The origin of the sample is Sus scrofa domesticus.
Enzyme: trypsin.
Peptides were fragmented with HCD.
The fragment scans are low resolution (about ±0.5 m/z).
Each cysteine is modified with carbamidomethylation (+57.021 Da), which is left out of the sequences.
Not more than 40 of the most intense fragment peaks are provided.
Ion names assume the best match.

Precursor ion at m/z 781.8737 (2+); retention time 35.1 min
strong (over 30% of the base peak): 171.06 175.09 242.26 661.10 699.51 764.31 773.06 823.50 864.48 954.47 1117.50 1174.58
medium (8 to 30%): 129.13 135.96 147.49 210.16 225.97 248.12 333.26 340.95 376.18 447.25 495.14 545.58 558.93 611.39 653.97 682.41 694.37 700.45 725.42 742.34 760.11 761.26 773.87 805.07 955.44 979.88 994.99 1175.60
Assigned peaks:
248.12,y2+
376.18,y3+
447.25,y4+
694.37,y6+
823.50,y7+
954.47,y8+
1117.50,y9+
1174.58,y10+
661.10,y11++
725.42,y13++
171.06,b2+
242.26,b3+
129.13,y1-H2O+
773.06,p-H2O++
135.96,immonium Y
955.44,y8+ isotope
1175.60,y10+ isotope
ID: IGAFGYMECSAKTK - secure, 99%
PTMs: only the fixed ones
Theoretical neutral mass: 1561.7269 Da
Precursor error: +3.8 ppm
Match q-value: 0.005
Protein: Ras homolog family member A (RHOA, A0A8D1Q376)
Order not fixed by the main ion series: C9-S10, T13-K14